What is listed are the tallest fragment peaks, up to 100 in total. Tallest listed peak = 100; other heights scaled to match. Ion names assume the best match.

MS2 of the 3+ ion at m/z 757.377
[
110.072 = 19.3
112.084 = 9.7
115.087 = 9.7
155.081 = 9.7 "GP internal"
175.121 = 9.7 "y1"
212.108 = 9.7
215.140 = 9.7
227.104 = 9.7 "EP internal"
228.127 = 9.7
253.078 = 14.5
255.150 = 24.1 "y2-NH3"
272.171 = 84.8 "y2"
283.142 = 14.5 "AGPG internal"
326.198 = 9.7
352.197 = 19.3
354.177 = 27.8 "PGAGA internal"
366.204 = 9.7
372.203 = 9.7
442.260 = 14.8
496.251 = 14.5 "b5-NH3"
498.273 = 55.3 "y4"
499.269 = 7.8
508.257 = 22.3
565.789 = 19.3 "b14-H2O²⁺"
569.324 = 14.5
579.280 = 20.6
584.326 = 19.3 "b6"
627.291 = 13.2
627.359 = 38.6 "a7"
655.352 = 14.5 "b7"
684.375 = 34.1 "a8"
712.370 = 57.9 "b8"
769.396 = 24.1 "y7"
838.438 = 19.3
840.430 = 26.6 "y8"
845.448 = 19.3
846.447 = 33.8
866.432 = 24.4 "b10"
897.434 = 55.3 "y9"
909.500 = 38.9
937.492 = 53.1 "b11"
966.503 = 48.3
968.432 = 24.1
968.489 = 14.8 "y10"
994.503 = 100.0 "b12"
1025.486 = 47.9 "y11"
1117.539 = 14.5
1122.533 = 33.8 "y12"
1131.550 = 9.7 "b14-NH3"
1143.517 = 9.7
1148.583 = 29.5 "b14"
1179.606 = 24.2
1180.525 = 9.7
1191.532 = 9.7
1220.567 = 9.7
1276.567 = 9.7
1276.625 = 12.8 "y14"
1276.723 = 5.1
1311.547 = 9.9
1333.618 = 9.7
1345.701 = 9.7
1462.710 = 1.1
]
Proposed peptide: LRGDAAAGPGAGPGPGAGAAAEPEPR
Confidence: 0.99
Runners-up: none
PTMs: none; Molecular formula: C95H152N32O33; Intensity explained: 62%; Bond coverage: 15 of 25; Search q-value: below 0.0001; Taxon: Oryctolagus cuniculus; Precursor neutral mass: 2269.109 Da; Order not fixed by the main ion series: L1-A6, P9-G10, P13-G14, A20-E22, P23-E24

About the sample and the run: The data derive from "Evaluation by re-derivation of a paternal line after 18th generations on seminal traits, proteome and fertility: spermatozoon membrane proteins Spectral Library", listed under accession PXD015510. Taxonomy: Oryctolagus cuniculus cuniculus. The protease here was trypsin. Mass spectrometer used: TripleTOF 5600.